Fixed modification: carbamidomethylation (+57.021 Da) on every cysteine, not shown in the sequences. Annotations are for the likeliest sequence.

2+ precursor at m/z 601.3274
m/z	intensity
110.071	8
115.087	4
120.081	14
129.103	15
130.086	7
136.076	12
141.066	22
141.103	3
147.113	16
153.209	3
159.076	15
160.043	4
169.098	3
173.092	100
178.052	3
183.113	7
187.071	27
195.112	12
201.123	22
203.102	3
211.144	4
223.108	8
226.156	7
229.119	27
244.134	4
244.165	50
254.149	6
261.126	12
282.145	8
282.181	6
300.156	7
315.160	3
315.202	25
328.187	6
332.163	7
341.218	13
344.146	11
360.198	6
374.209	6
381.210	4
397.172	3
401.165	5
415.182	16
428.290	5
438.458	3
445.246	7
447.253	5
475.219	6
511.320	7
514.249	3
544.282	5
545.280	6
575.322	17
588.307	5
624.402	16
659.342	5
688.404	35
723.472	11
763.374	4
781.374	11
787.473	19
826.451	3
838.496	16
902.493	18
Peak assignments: y_1 147.113; y_2 244.165; y_3 315.202; y_4 428.290; y_5 575.322; y_6 688.404; y_7 787.473; y_8 902.493; b_2 187.071; b_3 300.156; b_4 415.182; b_5 514.249; y_1-18 129.103; y_1-17 130.086; y_2-18 226.156; y_5-64 511.320; y_6-64 624.402; y_7-64 723.472; b_3-18 282.145; b_4-18 397.172; a_2 159.076; int(IAP) 282.181; int(LDV) 328.187; int(M[+15.9949]IA) 332.163; int(DLD) 344.146; int(IM[+15.9949]I) 374.209; int(IM[+15.9949]IA) 445.246; int(DVIM[+15.9949]) 475.219
Matches:
1) ADLDVIM[+15.9949]IAPK, confident
Calculated monoisotopic mass: 1200.6424 Da
Precursor error: -1.8 ppm
Intensity explained: 50%
Bond coverage: 9 of 10
Residues whose order the peaks leave open: A1-D2

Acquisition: Digestion of the proteins employed trypsin. The spectra were recorded on Orbitrap Fusion. Charge deconvolution was applied to those fragments whose charge was readable.